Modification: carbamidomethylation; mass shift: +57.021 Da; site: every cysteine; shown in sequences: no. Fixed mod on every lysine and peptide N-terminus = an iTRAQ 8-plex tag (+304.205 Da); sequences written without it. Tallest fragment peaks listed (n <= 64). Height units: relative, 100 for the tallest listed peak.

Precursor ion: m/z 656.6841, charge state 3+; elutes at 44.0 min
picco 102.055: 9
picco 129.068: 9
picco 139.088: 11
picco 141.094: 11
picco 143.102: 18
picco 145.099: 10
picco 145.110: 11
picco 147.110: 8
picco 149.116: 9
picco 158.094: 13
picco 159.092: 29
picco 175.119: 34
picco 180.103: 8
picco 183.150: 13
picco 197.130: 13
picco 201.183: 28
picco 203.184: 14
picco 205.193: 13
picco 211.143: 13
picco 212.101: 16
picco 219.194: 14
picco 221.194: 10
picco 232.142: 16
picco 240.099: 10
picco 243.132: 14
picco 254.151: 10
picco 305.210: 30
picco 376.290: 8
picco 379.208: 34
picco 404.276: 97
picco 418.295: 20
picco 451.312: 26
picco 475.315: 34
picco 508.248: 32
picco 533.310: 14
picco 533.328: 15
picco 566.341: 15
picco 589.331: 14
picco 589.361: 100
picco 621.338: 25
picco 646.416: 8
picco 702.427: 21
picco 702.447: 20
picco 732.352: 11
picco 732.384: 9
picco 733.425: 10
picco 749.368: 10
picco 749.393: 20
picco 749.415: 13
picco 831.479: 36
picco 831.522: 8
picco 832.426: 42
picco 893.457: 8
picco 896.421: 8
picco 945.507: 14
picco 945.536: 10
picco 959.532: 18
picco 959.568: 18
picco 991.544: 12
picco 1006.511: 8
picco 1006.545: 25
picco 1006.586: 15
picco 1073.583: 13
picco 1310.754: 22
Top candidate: VANLEQLM(+15.99)QLEFGR 0.99
Modifications: oxidation on M8
Chemical formula: C79[13C]7H142N23[15N]O26S
Calculated mass: 1967.0453 Da
Precursor error: -7.5 ppm
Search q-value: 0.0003
From protein: Collagen type VI alpha 3 chain (COL6A3, A0ABI7X184)
Location: 1779-1792
Taxon: Felis catus
Precursor neutral mass: 1967.030 Da
Peak identities: 175.119 y(1), 232.142 y(2), 379.208 y(3), 508.248 y(4), 621.338 y(5), 749.393 y(6), 896.421 y(7), 404.276 b(1), 475.315 b(2), 589.361 b(3), 702.447 b(4), 831.479 b(5), 959.532 b(6), 158.094 y(1)-NH3, 832.426 y(7)-CH4SO, 945.507 y(8)-CH4SO, 376.290 a(1), 243.132 internal LE, 102.055 immonium E, 305.210 cleaved tag

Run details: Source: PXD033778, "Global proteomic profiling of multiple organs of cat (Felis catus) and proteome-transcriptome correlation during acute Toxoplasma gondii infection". The sample analysed here came from Felis catus. Recorded for this sample: time: 7 days post-infection. Protease for the digest: trypsin. Instrument = TripleTOF 5600.